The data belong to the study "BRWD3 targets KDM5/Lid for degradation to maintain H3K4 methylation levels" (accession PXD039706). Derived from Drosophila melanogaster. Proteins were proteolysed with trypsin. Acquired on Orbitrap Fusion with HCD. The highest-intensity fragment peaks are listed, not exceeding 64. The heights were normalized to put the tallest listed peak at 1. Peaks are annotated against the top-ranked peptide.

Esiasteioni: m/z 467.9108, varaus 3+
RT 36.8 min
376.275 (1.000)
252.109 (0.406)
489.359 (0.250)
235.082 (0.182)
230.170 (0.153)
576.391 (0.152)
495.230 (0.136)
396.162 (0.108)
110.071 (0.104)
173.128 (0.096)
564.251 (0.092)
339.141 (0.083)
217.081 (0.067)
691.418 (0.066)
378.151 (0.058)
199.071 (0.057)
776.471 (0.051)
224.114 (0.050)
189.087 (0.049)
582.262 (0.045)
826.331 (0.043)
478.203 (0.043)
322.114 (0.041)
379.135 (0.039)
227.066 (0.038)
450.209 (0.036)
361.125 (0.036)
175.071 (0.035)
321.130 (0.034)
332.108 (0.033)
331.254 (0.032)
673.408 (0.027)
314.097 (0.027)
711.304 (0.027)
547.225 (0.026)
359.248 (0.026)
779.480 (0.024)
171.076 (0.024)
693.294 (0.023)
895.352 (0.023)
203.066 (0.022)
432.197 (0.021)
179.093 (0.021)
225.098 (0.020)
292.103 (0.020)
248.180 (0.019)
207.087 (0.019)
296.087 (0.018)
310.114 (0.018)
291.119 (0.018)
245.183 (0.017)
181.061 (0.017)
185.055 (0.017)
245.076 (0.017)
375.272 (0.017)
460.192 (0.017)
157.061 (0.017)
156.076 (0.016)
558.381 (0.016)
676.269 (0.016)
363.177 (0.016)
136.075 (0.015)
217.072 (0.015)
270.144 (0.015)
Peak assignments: [(376.275, "y1"), (489.359, "y2"), (245.183, "y2++"), (576.391, "y3"), (691.418, "y4"), (252.109, "b2"), (339.141, "b3"), (396.162, "b4"), (495.230, "b5"), (582.262, "b6"), (711.304, "b7"), (826.331, "b8"), (359.248, "y1-NH3"), (558.381, "y3-H2O"), (673.408, "y4-H2O"), (235.082, "b2-NH3"), (321.130, "b3-H2O"), (322.114, "b3-NH3"), (378.151, "b4-H2O"), (379.135, "b4-NH3"), (478.203, "b5-NH3"), (564.251, "b6-H2O"), (693.294, "b7-H2O"), (895.352, "b9-H2O"), (224.114, "a2"), (175.071, "int. DS-CO"), (185.055, "int. DS-H2O"), (189.087, "int. SE-CO"), (199.071, "int. SE-H2O"), (203.066, "int. DS"), (207.087, "int. HS-H2O"), (217.081, "int. SE"), (225.098, "int. HS"), (227.066, "int. ED-H2O"), (245.076, "int. ED"), (314.097, "int. SED-H2O"), (332.108, "int. SED"), (110.071, "immonium H"), (230.170, "whole tag")]
Sequence: NHSGVSEDSLK[TMT6plex]
Conf.: secure, 99%
Other contenders: none
PTMs: a TMT 6/10/11-plex tag on K11
Molecular formula: C55[13C]4H97N16[15N]O22
Calculated mass: 1400.7099 Da
Precursor error: +0.5 ppm
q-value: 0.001
From protein: Spectrin alpha chain (alpha-Spec, P13395)
Protein positions: 2258-2268
Species: Drosophila melanogaster
Precursor neutral mass: 1400.711 Da